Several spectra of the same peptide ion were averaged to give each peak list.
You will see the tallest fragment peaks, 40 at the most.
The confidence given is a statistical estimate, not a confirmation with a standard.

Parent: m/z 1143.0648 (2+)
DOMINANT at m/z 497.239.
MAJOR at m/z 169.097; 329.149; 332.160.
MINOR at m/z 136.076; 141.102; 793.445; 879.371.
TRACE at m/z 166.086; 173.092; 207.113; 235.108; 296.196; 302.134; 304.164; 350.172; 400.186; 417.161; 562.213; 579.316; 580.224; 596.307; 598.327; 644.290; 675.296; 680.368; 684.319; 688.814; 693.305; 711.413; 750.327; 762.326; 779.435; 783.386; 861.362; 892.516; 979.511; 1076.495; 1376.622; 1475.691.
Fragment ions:
- y1, 166.086
- y2, 329.149
- y3, 400.186
- y4, 497.239
- y5, 596.307
- b2, 173.092
- b3, 302.134
- b4, 417.161
- b5, 580.224
- b6, 693.305
- b7, 750.327
- b8, 879.371
- b13, 1376.622
- b14, 1475.691
- b5-18, 562.213
- b6-18, 675.296
- b8-18, 861.362
- int PA-28, 141.102
- int PA, 169.097
- int AY-28, 207.113
- int AY, 235.108
- int PAY, 332.160
- imm. Y, 136.076
Candidate: TAEDYLGEPVTEAVITVPAYF (very high, 99%)
PTMs: none
Formula: C106H157N21O35
Calculated mass: 2284.1151 Da
Backbone bonds with an ion: 14 of 20
Species: Escherichia coli

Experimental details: The origin of the sample is Escherichia coli. Tandem mass spectra were obtained by HCD.